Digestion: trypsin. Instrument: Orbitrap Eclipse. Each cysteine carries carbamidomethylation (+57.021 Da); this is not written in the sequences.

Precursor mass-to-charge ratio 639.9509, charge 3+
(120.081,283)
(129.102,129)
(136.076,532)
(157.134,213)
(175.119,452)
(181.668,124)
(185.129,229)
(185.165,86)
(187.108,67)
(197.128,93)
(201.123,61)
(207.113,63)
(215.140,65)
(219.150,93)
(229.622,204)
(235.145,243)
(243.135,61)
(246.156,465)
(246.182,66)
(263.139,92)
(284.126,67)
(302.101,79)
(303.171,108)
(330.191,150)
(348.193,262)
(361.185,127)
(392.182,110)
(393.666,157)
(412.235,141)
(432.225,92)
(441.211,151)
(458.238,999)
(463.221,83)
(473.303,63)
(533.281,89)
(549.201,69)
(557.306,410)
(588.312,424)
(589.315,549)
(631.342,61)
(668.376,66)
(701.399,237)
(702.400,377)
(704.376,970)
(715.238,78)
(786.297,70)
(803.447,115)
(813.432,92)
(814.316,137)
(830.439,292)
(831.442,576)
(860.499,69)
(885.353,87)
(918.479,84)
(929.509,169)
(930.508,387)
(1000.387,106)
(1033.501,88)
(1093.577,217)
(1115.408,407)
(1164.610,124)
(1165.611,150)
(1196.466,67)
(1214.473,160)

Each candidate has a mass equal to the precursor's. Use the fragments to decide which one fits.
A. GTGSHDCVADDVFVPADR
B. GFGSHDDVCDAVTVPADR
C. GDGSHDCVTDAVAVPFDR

Answer: A, GTGSHDCVADDVFVPADR.

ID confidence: 99%
Fragment matches: 120.08 [F immonium] | 175.12 [y1] | 229.62 [y4²⁺] | 284.13 [PAD internal] | 302.10 [ADD internal] | 361.19 [y3] | 441.21 [y4-NH3] | 458.24 [y4] | 549.20 [b11-H2O²⁺] | 557.31 [y5] | 704.38 [y6] | 803.45 [y7] | 814.32 [b8] | 885.35 [b9] | 918.48 [y8] | 1000.39 [b10] | 1033.50 [y9] | 1115.41 [b11] | 1196.47 [b12-H2O] | 1214.47 [b12]
Probable co-eluting peptide: IAYVEIGVADAR, 2+, precursor 638.85. Ions: 185.13 [b2] | 246.16 [y2] | 348.19 [b3] | 432.23 [y4] | 588.31 [y6] | 701.40 [y7] | 830.44 [y8] | 929.51 [y9]